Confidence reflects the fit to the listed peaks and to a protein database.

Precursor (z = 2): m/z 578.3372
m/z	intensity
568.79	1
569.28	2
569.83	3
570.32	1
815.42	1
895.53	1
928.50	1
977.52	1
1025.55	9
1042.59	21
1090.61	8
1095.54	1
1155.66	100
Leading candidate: IPLMRQREL
Confidence in the match: probable
Modified residues: none
Molecular formula: C50H90N16O13S
Calculated monoisotopic mass: 1154.6594 Da
Bond coverage: 2 of 8
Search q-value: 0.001
Neutral mass: 1154.660 Da
Order taken from the database: P2-R7, E8-L9
Peaks accounted for: 569.83 [prec-NH3(2+)]; 815.42 [y6-NH3]; 895.53 [b7]; 928.50 [y7-NH3]; 1025.55 [y8-NH3]; 1042.59 [y8]; 1155.66 [prec]

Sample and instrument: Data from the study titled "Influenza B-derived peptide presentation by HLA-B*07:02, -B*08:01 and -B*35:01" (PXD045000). The sample analysed here came from Homo sapiens. The sample: strain: C1R.B*07:02; material: B-lymphoblastoid cells; genotype: transfected with HLA-B*07:02; treatment: uninfected; extract: HLA class I peptides immunopurified with W6/32 antibody; fraction: pool 7. The peptides went into the measurement without being digested by a protease. Note that the instrument was Q Exactive.